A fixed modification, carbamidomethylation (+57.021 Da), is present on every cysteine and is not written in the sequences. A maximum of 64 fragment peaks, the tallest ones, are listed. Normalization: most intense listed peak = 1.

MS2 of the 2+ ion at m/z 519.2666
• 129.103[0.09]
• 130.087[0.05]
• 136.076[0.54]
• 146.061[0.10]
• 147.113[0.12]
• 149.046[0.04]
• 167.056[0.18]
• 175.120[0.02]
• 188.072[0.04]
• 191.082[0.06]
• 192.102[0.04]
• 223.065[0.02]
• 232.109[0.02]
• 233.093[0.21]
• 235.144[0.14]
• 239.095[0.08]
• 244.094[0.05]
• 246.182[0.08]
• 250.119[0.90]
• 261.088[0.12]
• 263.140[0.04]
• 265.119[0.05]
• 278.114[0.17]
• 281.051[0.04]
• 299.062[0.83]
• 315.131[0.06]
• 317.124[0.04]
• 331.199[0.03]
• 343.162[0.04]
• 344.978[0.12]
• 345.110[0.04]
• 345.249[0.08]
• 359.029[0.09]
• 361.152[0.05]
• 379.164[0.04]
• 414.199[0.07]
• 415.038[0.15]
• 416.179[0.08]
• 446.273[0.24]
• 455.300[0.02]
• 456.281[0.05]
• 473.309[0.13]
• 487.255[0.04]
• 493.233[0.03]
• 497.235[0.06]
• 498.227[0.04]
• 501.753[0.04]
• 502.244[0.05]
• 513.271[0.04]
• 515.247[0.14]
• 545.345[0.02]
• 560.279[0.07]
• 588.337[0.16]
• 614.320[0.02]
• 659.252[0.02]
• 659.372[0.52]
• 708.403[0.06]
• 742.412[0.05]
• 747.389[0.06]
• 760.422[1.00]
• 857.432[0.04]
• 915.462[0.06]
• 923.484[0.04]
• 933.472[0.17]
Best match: NYTADQVVK
Confidence in the match: 99%
Alternative assignments: none
Precursor mass error: -0.3 ppm
Cleavages seen: 8 of 8
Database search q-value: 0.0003
Fragment assignments: 129.103 = y1-18, 130.087 = y1-17, 136.076 = immonium Y, 147.113 = y1, 244.094 = int. DQ, 246.182 = y2, 250.119 = a2, 261.088 = b2-17, 265.119 = int. YT, 278.114 = b2, 315.131 = int. ADQ, 343.162 = int. DQV, 345.249 = y3, 361.152 = b3-18, 379.164 = b3, 414.199 = int. ADQV, 416.179 = int. TADQ, 455.300 = y4-18, 456.281 = y4-17, 473.309 = y4, 588.337 = y5, 659.372 = y6, 742.412 = y7-18, 760.422 = y7, 923.484 = y8

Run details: Protein cleavage by trypsin. Instrument used: Q Exactive. Fragmentation used: HCD.